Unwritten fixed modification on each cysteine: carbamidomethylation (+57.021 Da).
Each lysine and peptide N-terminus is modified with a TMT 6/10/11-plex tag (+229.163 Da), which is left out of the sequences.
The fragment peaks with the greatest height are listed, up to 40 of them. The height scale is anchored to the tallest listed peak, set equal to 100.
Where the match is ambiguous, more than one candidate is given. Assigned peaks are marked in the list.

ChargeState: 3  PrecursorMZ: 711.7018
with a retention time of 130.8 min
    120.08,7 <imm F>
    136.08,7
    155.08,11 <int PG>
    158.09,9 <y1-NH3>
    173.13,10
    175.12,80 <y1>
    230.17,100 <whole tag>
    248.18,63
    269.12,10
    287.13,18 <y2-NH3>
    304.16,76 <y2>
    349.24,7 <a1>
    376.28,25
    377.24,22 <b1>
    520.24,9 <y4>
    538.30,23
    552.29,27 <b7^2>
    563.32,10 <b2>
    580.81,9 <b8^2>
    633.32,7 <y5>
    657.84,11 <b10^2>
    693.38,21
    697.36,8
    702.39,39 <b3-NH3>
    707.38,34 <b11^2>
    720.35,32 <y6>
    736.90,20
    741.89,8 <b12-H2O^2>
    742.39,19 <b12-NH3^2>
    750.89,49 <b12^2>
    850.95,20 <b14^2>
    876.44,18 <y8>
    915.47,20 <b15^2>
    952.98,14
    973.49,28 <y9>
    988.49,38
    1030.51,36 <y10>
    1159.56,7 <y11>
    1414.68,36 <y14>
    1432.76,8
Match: FWRPGTEGPGVSISEER, probability 99%
Formula: C92[13C]4H146N25[15N]O29
Backbone bonds with an ion: 14 of 16
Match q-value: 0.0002
Protein's organism: Homo sapiens
Measured neutral mass: 2132.084 Da

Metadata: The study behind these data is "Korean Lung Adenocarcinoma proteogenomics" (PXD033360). Sample origin: Homo sapiens. The sample: material: lung tissue; clinical group: never-smoker lung adenocarcinoma without EGFR or ALK alteration; extract: tryptic peptides, high-pH reversed-phase fraction, global proteome; fraction: 3. Digestion enzyme: trypsin. Peptides were fragmented with HCD and the spectra were recorded on Q Exactive.